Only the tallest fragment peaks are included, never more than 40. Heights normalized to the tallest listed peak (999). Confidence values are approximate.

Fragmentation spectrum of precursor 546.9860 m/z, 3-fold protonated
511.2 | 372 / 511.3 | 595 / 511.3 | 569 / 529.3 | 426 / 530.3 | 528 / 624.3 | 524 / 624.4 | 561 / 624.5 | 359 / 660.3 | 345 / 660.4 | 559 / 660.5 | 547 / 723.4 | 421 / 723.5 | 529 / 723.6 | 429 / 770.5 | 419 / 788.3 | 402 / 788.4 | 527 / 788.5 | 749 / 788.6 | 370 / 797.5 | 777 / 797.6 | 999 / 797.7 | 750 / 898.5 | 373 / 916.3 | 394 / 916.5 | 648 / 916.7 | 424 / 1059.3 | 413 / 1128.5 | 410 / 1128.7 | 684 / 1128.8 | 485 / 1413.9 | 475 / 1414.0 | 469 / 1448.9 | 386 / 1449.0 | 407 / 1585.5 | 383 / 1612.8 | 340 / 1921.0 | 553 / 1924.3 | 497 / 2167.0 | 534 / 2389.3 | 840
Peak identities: y7 = 788.5 | y10 = 1128.7 | y8 = 916.5 | b6 = 511.3 | b7 = 624.4 | y6 = 660.4 | b8 = 723.5
Interpretation: GPVASVLVQQGTLEIK
Confidence: high
Formula: C73H127N19O23; Calculated mass: 1637.9352 Da; Error: +0.6 ppm; Backbone bonds with an ion: 5 of 15; Protein match: Translation initiation factor IF-2 (infB, Q6MTQ0); Order not shown by the fragments: G1-V6, G11-K16

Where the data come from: Organisms in this study: Mycoplasmoides genitalium G37 and Mycoplasma mycoides subsp. capri str. GM12. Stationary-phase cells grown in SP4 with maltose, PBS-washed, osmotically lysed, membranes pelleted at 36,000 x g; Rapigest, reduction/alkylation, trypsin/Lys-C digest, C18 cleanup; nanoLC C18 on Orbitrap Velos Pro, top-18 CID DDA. Sample details: strain: JCVI-Syn3A; material: membrane-enriched cell fraction; genotype: synthetic minimal genome; medium: SP4 medium with 3 mg/mL maltose; time: stationary phase; extract: trypsin/Lys-C digest, C18 cleanup. The peptides come from proteins digested with trypsin. Measured on LTQ Orbitrap Velos Pro. Fragment m/z values are accurate only to about 0.5.